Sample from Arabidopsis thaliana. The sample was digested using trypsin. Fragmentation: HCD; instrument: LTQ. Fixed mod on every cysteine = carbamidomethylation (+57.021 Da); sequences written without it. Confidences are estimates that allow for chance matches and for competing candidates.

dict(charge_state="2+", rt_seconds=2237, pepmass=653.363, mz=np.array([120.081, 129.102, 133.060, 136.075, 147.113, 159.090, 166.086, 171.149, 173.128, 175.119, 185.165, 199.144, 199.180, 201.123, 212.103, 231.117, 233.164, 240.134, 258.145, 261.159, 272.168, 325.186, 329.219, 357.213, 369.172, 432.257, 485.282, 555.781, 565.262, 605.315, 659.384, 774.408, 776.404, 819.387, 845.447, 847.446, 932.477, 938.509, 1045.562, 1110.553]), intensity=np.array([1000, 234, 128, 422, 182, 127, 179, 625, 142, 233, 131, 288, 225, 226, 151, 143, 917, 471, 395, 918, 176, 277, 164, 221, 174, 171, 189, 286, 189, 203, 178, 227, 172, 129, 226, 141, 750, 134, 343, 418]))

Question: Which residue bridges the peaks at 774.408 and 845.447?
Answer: The separation is 71.039, consistent with alanine (A) at residue mass 71.037.

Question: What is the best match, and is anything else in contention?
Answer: LFISADQVTVGR
Conf.: very high, 99%

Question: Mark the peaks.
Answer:
- immonium F, 120.081
- int IS-CO, 173.128
- y1, 175.119
- int IS, 201.123
- a2, 233.164
- int TVG-H2O, 240.134
- int TVG, 258.145
- b2, 261.159
- int VTVG, 357.213
- y4, 432.257
- y6, 659.384
- y7, 774.408
- y8, 845.447
- y9, 932.477
- y10, 1045.562

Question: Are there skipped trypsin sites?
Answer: Zero.

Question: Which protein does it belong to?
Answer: MACPF domain-containing protein CAD1 (CAD1, Q9C7N2), residues 348 to 359 (not unique: other genes encoding it, 2).